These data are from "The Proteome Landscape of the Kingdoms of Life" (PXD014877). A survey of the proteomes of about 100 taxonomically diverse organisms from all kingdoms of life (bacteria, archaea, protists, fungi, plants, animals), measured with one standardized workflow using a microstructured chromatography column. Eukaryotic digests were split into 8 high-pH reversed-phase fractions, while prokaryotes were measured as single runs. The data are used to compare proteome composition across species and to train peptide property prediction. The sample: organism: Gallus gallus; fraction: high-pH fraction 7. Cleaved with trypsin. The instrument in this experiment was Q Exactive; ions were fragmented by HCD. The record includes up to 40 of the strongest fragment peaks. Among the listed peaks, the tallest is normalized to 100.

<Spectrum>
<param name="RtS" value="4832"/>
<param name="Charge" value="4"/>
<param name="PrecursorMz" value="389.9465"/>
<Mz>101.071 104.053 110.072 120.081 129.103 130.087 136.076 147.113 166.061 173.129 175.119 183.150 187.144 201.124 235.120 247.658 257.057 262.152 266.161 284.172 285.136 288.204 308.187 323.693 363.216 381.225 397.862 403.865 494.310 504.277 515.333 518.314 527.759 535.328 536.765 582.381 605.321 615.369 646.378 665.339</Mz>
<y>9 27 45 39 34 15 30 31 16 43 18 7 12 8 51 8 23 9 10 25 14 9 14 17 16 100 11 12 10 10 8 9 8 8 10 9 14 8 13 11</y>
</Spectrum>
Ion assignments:
175.12 → y1+ +R
262.15 → y2+ +S
504.28 → y4+ +LE
605.32 → y5+ +T
536.77 → y9++
403.87 → y10+++ +H
201.12 → b2+ +TV
527.76 → y9-H2O++
173.13 → a2+
110.07 → imm H
120.08 → imm F
Interpretation: TVFHLC[Carbamidomethyl]GHTLESR (good)
Chemical formula: C67H105N21O20S | Error: +0.2 ppm | Intensity explained: 28% | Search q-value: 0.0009 | Protein match: E3 ubiquitin-protein ligase (UBR1, A0A8V0ZM17) | Measured neutral mass: 1555.757 Da